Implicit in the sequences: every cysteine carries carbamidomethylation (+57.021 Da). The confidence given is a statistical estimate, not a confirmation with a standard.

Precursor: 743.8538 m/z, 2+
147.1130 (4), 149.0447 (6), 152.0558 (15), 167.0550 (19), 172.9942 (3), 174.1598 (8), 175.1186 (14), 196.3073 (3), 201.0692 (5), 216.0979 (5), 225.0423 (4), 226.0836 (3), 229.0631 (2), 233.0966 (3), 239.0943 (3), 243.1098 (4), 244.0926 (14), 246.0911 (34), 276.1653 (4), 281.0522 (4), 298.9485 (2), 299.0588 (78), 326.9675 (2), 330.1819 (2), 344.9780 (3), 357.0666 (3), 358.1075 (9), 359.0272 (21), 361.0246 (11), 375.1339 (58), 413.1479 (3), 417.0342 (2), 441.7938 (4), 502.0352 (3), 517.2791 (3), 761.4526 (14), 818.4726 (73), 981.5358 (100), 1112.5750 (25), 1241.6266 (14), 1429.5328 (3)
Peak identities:
175.1186 y1 +R
276.1653 y2 +T
761.4526 y7
818.4726 y8 +G
981.5358 y9 +Y
1112.5750 y10 +M
1241.6266 y11 +E
246.0911 b2 +MN
375.1339 b3 +E
229.0631 b2-NH3
358.1075 b3-NH3
216.0979 int(GGT)
226.0836 int(NE-H2O)
244.0926 int(NE)
Candidate sequences:
1. MNEMYGGTTIITR (very strong, 99%)
Calculated mass: 1485.6956 Da
Precursor mass error: -1.7 ppm
Matched intensity: 62%
Backbone bonds with an ion: 7 of 12
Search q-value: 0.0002
Source protein: Piwi-like protein 1 (prg-1, P90786)
Location: 242-254
Organism: Caenorhabditis elegans
Observed mass: 1485.693 Da

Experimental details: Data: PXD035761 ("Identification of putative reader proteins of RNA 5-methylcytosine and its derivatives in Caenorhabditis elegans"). The sample is from Caenorhabditis elegans. Recorded for this sample: material: whole worm lysate, RNA bait pulldown; time: gravid adult; medium: NGM plates with E. coli HB101. The proteins were cleaved with trypsin. MS/MS acquired on Q Exactive. The peak lists were processed by MaxQuant, which moves fragments of known charge to their 1+ m/z.